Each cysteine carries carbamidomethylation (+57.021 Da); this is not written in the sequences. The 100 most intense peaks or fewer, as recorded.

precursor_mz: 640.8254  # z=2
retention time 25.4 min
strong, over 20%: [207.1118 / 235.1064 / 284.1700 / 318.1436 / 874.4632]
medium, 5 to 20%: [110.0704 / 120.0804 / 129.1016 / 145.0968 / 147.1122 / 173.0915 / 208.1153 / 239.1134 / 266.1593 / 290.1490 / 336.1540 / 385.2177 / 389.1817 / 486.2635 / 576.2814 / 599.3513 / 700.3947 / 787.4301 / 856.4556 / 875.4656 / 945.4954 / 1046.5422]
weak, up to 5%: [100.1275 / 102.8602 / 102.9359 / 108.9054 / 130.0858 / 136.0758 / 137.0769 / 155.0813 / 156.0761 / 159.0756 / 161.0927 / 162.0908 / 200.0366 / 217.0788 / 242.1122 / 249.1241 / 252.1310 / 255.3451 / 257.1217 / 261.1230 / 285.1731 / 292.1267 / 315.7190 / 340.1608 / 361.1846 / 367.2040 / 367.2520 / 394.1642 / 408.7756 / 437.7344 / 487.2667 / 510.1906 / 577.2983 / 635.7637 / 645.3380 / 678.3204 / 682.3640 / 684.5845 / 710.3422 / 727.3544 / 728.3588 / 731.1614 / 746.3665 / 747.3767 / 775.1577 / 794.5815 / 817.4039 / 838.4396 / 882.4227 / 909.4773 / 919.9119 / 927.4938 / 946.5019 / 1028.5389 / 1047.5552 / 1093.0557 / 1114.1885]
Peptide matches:
#1 SFTASSTLTTHK 99%
Modifications: none; Calculated mass: 1279.6408 Da; Precursor error: -3.6 ppm; Intensity explained: 80%; Measured neutral mass: 1279.636 Da
Marked peaks:
207.11 a2
235.11 b2
874.46 y8
284.17 y2
318.14 b3-18
945.50 y9
385.22 y3
1046.54 y10
787.43 y7
486.26 y4
120.08 F immonium
336.15 b3
266.16 y2-18
145.10 int TA-28
173.09 int TA
700.39 y6
239.11 int TH
110.07 H immonium
389.18 b4-18
875.47 y8 iso1
147.11 y1
599.35 y5
856.46 y8-18
129.10 y1-18
208.12 a2 iso1
1028.54 y10-18
487.27 y4 iso1
130.09 y1-17
249.12 int FT
927.49 y9-18
946.50 y9 iso1
155.08 int TA-18
285.17 y2 iso1
159.08 int AS
437.73 y8^2
340.16 int TTH
367.20 y3-18

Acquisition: Peptide fragmentation: HCD. The peptides are synthetic standards.